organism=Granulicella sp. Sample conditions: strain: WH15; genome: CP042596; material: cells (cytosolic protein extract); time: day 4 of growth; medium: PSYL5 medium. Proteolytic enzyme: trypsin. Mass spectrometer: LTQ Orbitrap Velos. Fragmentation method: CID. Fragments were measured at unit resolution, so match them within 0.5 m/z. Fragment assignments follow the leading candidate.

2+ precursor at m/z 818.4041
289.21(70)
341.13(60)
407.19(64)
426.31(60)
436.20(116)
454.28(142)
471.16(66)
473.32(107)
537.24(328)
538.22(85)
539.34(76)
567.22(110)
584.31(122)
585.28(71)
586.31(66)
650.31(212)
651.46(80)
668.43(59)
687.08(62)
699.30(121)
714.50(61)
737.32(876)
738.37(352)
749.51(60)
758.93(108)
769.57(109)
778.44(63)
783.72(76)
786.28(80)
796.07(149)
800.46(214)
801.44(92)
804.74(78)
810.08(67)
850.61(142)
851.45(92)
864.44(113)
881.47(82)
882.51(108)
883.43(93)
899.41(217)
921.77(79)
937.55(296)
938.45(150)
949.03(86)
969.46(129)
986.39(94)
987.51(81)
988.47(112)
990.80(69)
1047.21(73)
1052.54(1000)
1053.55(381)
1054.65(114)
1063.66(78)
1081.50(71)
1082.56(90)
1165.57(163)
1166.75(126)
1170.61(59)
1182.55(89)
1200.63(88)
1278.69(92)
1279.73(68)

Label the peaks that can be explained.
ion	m/z
y2 +NR	289.21
y3 +M[Oxidation]	436.20
y4 +T	537.24
y5 +L	650.31
y6 +S	737.32
y8 +SL	937.55
y9 +D	1052.54
y10 +I	1165.57
y11 +L	1278.69
b5	471.16
b6 +I	584.31
b7 +D	699.30
b8 +S	786.28
b9 +L	899.41
b10 +S	986.39
b12 +LT	1200.63
b4-NH3	341.13
b5-NH3	454.28
b6-NH3	567.22
b9-H2O	881.47
b10-NH3	969.46
b11-H2O	1081.50
b11-NH3	1082.56
b12-H2O	1182.55
y4 isotope	538.22
y5 isotope	651.46
y6 isotope	738.37
y8 isotope	938.45
y9 isotope	1053.55
y10 isotope	1166.75
y11 isotope	1279.73

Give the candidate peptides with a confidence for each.
NAGDLIDSLSLTM[Oxidation]NR
Estimated confidence: high